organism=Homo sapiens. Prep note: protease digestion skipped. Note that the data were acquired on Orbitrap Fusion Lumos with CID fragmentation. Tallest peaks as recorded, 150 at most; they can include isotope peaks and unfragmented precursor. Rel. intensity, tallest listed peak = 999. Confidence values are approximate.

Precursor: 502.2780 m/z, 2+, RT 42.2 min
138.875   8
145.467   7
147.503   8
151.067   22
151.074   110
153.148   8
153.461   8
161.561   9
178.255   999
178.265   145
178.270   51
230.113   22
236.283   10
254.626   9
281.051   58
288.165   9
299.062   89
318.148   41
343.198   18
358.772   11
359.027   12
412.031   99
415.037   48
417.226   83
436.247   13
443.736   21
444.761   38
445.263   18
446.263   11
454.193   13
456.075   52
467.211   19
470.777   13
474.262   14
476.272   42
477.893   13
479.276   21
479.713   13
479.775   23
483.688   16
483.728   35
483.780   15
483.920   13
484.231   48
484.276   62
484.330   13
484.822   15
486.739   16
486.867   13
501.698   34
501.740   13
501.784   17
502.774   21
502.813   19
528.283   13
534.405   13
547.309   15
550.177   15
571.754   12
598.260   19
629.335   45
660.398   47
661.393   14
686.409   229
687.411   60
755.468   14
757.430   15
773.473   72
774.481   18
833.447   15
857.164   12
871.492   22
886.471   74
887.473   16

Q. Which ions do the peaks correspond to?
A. y4 = 476.272; y6 = 686.409; y7 = 833.447; y7++ = 417.226; b3 = 318.148; b5 = 528.283; b6 = 629.335; b7 = 757.430; b8 = 886.471; b8++ = 443.736; y6 isotope = 687.411; b8 isotope = 887.473

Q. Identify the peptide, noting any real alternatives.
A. GLM(ox)PLTKEV, probability 99%

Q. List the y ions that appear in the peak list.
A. y4, y6 and y7.

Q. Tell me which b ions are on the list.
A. b3, b5, b6, b7 and b8.

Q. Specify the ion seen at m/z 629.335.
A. m/z 629.335 is assigned as b6, that is, the first 6 residues (GLMPLT), charge 1+.

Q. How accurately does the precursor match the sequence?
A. Theoretical m/z 502.2783; mass error -0.5 ppm.